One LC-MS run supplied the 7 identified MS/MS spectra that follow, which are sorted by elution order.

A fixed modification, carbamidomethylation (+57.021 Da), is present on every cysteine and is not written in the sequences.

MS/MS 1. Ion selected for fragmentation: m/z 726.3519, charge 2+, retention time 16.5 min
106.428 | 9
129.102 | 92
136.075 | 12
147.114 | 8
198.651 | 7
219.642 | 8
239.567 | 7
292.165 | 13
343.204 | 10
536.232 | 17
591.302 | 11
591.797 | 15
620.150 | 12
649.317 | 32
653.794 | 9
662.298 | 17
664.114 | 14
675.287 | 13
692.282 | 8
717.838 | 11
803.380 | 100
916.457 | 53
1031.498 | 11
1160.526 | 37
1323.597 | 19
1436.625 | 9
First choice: KYEDLPENCRK (0.99)
Modifications: only the fixed ones; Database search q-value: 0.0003
Explained peaks: y6 (803.38) | y1-H2O (129.10) | y7 (916.46) | y9 (1160.53) | b5 (649.32) | y10 (1323.60) | b4 (536.23) | y10++ (662.30) | b2 (292.17) | imm Y (136.08) | y8 (1031.50) | parent-NH3++ (717.84) | y10-NH3++ (653.79) | y1 (147.11)

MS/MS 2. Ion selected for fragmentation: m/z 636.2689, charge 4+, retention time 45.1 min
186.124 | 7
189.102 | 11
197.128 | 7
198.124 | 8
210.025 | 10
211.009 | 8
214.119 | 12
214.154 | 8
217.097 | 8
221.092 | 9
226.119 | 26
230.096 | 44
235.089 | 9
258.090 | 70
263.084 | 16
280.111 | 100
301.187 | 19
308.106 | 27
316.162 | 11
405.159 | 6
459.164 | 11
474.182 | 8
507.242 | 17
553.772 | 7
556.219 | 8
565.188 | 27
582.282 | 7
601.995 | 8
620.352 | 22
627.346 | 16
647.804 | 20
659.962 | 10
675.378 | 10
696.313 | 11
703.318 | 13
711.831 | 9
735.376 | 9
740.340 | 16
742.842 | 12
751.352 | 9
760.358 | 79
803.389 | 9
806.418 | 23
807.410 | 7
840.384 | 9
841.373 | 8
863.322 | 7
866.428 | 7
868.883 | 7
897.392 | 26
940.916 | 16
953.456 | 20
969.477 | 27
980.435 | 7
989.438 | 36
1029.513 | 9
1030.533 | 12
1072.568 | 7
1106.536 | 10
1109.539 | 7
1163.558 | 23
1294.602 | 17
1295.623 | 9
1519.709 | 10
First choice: CFPCPSGGCPQMGHYADRYPGK (0.99)
Modifications: only the fixed ones; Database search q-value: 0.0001
Explained peaks: a2 (280.11) | y13++ (760.36) | internal PC (258.09) | internal PC-CO (230.10) | y18++ (989.44) | y8 (969.48) | b4 (565.19) | b2 (308.11) | internal PQ (226.12) | y16++ (897.39) | y7 (806.42) | y10 (1163.56) | y5 (620.35) | y11++ (647.80) | y3 (301.19) | y13+++ (507.24) | y11 (1294.60) | y17++ (940.92) | y12-NH3++ (703.32) | internal PSGGC (459.16) | y13 (1519.71) | y9 (1106.54) | y18+++ (659.96) | y13-H2O++ (751.35) | y6 (735.38) | y12++ (711.83) | internal PCPSGG (556.22) | internal PQ-CO (198.12) | y15++ (868.88) | y10++ (582.28) | y18-H2O++ (980.44) | b8 (863.32) | y9++ (553.77) | y2-H2O (186.12) | b3 (405.16)

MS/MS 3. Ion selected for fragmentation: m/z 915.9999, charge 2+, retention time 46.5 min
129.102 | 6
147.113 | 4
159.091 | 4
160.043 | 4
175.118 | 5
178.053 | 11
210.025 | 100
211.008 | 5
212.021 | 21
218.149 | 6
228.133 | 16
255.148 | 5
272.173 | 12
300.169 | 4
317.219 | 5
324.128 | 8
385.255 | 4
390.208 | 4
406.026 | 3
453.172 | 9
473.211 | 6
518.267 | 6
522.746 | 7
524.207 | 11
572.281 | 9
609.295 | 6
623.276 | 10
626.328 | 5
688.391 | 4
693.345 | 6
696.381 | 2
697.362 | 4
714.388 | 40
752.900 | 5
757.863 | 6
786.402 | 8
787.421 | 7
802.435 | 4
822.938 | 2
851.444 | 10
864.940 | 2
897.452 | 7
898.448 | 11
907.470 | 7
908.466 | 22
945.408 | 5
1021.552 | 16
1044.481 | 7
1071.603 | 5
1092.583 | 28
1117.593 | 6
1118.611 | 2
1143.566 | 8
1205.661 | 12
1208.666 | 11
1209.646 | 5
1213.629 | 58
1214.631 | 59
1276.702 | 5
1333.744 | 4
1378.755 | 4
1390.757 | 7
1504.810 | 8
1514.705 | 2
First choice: LNVNGGAIALGHPVGASGAR (0.99)
Modifications: none; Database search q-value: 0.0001
Explained peaks: y8 (714.39) | y12 (1092.58) | y10 (908.47) | y11 (1021.55) | b2 (228.13) | y13 (1205.66) | y9 (851.44) | y17 (1504.81) | y16 (1390.76) | b12 (1117.59) | y6 (518.27) | b7-NH3 (609.30) | b7 (626.33) | y14 (1276.70) | y1 (175.12) | y17++ (752.90) | y18++ (802.44) | y15 (1333.74) | y4 (390.21) | y8-NH3 (697.36) | y8-H2O (696.38)
Looks chimeric with: DAHEAVHNAVVLEEVAK (2+, m/z 915.97): y1 (147.11) | y2 (218.15) | y3 (317.22) | b3 (324.13) | b4 (453.17) | b5 (524.21) | b6 (623.28) | b9 (945.41) | b10 (1044.48) | y10 (1071.60) | y11 (1208.67) | y13 (1378.76)

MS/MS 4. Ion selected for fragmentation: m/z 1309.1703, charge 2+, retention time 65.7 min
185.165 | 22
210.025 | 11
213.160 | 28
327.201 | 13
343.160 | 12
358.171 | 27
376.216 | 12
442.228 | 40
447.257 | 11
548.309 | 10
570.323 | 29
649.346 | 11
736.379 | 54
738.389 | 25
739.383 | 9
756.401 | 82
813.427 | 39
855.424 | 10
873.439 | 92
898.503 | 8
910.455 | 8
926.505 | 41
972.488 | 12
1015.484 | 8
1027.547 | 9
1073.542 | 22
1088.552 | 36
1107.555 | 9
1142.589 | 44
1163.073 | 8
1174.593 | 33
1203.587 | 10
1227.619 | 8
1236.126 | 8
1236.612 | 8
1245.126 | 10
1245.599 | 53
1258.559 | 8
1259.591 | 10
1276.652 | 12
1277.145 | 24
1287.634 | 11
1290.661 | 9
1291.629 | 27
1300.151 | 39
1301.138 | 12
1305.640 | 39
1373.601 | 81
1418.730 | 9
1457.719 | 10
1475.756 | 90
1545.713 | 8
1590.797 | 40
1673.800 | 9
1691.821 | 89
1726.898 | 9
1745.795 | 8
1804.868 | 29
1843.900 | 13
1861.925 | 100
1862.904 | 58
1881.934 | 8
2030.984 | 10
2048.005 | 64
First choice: VLNDKWGITDGLMTTVHSTTATQK (0.99)
Modifications: none; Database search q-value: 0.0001
Explained peaks: y18 (1861.93) | y8 (873.44) | y14 (1475.76) | y16 (1691.82) | b6 (756.40) | y19 (2048.01) | y7 (736.38) | b10 (1142.59) | b8 (926.51) | b4 (442.23) | y15 (1590.80) | b7 (813.43) | y12 (1305.64) | parent-H2O++ (1300.15) | y20++ (1088.55) | y11 (1174.59) | b5 (570.32) | b2 (213.16) | internal NDK (358.17) | y14++ (738.39) | y10 (1073.54) | a2 (185.17) | b3 (327.20) | y18-H2O (1843.90) | y3 (376.22) | internal LND (343.16) | y4 (447.26) | y6 (649.35) | y12-H2O (1287.63) | y19-NH3 (2030.98) | y8-H2O (855.42) | y5 (548.31) | y14-H2O (1457.72) | y16-H2O (1673.80) | b9 (1027.55) | y13 (1418.73) | b16-H2O (1726.90) | b6-NH3 (739.38) | b22-H2O++ (1163.07) | b23++ (1236.13) | b23-NH3++ (1227.62) | y19-H2O++ (1015.48) | b17 (1881.93)

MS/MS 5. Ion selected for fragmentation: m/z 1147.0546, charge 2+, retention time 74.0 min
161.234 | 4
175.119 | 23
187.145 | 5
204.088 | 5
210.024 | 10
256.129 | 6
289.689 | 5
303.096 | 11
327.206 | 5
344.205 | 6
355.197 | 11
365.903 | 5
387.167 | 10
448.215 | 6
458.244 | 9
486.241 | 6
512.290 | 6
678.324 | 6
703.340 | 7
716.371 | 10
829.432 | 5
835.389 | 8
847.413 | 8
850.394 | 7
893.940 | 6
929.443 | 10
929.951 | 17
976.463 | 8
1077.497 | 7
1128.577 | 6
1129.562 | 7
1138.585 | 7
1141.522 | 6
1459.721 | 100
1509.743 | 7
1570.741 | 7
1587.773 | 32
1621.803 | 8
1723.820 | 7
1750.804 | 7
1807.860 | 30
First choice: MPSAVGYQPTLATEMGNLQER (0.90)
Modifications: none; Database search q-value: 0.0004
Explained peaks: y13 (1459.72) | y14 (1587.77) | y16 (1807.86) | y1 (175.12) | internal PSAV (355.20) | y6 (716.37) | b4 (387.17) | a5 (458.24) | y8 (976.46) | y7 (847.41) | y14-NH3 (1570.74) | y9 (1077.50) | b5 (486.24) | internal PSA (256.13)

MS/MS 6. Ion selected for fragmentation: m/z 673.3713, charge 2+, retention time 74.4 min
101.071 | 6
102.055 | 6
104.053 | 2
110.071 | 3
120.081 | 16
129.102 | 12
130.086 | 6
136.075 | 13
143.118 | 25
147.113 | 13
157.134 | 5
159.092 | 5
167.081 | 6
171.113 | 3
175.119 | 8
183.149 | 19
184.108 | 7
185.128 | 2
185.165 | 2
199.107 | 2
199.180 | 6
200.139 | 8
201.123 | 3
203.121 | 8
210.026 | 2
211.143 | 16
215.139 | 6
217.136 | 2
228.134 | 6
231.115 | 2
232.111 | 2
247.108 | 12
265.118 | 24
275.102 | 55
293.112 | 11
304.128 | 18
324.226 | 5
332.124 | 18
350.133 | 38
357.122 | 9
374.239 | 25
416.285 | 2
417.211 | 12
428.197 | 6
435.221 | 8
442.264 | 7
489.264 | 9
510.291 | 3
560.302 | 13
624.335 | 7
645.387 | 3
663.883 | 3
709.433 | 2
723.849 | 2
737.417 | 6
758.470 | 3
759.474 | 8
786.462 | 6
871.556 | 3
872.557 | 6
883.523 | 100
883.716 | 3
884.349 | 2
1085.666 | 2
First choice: EYGIPIIADGGIK (0.99)
Modifications: none; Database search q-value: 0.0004
Explained peaks: y9 (883.52) | b2-H2O (275.10) | b3 (350.13) | internal GI-CO (143.12) | y4 (374.24) | a2 (265.12) | internal IP-CO (183.15) | b3-H2O (332.12) | internal IP (211.14) | y1 (147.11) | imm Y (136.08) | y6 (560.30) | y1-H2O (129.10) | b2 (293.11) | y5 (489.26) | y9++ (442.26) | internal GGI (228.13) | y1-NH3 (130.09) | y8 (786.46) | a1 (102.06) | internal IPI (324.23) | internal IA-CO (157.13) | internal PIIAD (510.29) | internal GI (171.11) | internal IA (185.13)

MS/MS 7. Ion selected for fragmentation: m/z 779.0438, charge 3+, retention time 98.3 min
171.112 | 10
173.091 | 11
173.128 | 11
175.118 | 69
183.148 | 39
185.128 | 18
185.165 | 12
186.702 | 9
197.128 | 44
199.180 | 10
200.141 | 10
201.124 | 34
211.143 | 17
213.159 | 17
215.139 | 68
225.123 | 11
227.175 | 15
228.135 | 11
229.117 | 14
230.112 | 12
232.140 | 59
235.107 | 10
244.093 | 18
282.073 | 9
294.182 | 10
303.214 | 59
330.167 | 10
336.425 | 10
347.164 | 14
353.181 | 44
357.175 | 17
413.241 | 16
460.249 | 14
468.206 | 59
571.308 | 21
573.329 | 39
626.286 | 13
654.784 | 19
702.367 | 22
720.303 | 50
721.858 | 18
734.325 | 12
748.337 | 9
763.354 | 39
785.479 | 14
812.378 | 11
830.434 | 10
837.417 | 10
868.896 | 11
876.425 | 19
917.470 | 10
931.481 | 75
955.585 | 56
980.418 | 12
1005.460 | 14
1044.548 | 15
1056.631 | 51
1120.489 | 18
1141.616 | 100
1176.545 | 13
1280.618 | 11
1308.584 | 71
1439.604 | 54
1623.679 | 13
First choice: ELQDIIAIMGMDELSEEDKR (0.90)
Modifications: none; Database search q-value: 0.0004
Explained peaks: y11 (1308.58) | y1 (175.12) | a2 (215.14) | y2 (303.21) | b4-H2O (468.21) | y12 (1439.60) | y12++ (720.30) | b3-H2O (353.18) | y6 (763.35) | y7 (876.43) | y11++ (654.78) | y9 (1120.49) | internal LQD (357.18) | internal DIIA (413.24) | y8 (1005.46) | y10++ (626.29) | y15++ (868.90) | b2-H2O (225.12) | y14++ (812.38) | internal ELS (330.17)

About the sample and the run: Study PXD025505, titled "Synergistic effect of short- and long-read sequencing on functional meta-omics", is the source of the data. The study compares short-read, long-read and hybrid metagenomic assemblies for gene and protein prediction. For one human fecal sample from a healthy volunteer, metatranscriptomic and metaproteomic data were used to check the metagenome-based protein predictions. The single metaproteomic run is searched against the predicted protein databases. Conditions of this sample: organism: human gut metagenome; material: feces; clinical group: healthy; extract: protein fraction from sequential DNA/RNA/protein extraction, in-gel tryptic digest. Proteolytic enzyme: trypsin. These spectra were measured on Q Exactive HF.